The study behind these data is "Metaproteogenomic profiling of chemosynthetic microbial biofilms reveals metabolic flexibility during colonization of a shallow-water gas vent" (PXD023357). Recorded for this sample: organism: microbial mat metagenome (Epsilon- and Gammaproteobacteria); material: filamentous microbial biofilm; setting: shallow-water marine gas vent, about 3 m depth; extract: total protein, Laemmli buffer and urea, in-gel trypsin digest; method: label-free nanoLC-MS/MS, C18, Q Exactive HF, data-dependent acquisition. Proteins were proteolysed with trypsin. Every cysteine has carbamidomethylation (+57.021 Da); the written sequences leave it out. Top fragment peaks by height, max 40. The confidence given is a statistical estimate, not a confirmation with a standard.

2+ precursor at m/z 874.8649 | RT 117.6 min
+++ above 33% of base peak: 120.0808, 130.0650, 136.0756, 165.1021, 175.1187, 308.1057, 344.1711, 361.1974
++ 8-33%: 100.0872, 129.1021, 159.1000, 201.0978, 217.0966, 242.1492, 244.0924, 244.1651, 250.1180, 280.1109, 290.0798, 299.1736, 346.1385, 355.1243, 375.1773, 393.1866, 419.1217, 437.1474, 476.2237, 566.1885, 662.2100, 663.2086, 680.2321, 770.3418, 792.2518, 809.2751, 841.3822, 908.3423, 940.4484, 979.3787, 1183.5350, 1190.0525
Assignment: no peptide assigned
Precursor neutral mass: 1747.715 Da